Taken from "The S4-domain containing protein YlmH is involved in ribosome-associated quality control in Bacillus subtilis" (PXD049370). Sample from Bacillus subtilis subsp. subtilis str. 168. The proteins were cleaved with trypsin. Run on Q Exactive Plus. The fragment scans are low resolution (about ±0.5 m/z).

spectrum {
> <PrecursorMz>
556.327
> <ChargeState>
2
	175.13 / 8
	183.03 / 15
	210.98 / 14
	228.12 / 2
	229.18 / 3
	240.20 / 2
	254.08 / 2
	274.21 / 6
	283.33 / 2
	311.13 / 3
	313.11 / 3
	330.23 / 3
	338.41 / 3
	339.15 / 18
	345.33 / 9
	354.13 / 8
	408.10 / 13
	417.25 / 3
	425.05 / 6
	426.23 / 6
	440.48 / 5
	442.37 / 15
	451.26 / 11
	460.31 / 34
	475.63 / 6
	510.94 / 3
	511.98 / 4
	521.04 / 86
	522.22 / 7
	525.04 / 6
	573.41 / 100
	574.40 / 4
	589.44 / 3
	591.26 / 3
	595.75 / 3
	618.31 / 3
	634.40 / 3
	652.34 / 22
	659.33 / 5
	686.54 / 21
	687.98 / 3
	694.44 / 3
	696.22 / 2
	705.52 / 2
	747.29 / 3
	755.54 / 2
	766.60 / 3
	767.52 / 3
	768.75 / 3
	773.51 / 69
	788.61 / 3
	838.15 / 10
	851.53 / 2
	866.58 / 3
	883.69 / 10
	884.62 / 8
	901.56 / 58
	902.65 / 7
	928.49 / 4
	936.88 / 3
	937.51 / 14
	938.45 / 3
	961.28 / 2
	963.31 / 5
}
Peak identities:
* 175.13 = y1
* 274.21 = y2
* 345.33 = y3
* 460.31 = y4
* 573.41 = y5
* 686.54 = y6
* 773.51 = y7
* 901.56 = y8
* 451.26 = y8++
* 210.98 = b2
* 339.15 = b3
* 426.23 = b4
* 652.34 = b6
* 767.52 = b7
* 937.51 = b9
* 755.54 = y7-H2O
* 408.10 = b4-H2O
* 634.40 = b6-H2O
* 183.03 = a2
* 311.13 = a3
* 442.37 = y4-H2O or y8-H2O++
* 574.40 = y5 M+1
* 902.65 = y8 M+1
* 938.45 = b9 M+1
Best candidate: [Delta:H(2)C(2)]-ALQSILDAVR
Match confidence: high, 85%
Modifications: an acetaldehyde adduct on the N-terminus
Explained intensity: 66%
Bond coverage: 8 of 9
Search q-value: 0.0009
Protein match: Ribonuclease R (rnr, O32231)
Measured neutral mass: 1110.639 Da